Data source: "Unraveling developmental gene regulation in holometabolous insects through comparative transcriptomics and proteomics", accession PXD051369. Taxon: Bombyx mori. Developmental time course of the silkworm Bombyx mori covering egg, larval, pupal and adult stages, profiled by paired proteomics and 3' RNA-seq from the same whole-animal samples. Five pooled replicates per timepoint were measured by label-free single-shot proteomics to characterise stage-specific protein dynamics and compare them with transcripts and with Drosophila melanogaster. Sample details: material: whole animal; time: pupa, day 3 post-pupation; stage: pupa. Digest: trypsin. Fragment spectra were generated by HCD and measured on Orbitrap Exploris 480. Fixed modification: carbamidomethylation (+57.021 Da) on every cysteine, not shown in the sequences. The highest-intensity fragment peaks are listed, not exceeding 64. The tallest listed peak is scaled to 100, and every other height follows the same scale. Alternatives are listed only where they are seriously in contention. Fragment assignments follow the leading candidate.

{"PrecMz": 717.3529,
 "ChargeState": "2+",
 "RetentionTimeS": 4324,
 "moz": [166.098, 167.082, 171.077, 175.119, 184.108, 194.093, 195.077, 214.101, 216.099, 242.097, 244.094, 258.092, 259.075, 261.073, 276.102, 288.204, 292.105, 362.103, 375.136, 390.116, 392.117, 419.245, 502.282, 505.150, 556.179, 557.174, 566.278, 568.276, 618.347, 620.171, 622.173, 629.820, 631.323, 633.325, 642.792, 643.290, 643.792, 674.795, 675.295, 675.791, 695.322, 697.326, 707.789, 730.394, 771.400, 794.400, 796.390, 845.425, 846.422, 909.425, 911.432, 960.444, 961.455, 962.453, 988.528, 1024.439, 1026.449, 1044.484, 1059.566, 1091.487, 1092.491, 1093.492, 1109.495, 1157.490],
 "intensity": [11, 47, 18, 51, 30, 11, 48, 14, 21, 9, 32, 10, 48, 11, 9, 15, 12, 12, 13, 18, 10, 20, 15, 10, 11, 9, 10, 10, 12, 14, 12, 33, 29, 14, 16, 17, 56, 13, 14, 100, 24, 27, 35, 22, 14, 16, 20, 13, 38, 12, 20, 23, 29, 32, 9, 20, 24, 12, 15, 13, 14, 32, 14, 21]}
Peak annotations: a2 at 216.099; b2 at 244.094; b3 at 375.136; y5 at 618.347; y8 at 988.528; y9 at 1059.566
ID: NEMAEQLTQLEK, fairly confident, 90%
Elemental formula: C59H100N16O23S; Calculated mass: 1432.6868 Da; Precursor error: +3.1 ppm; Intensity explained: 8%; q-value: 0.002; Source protein: Glucosidase 2 subunit beta (101746261, L8B6C5); Precursor neutral mass: 1432.691 Da
Looks chimeric with: QM(+15.99)MDDVEM(+15.99)MIR (2+), giving y1 at 175.119; b2 at 276.102; y2 at 288.204; y3 at 419.245; y4 at 566.278; y5 at 695.322; y8 at 1024.439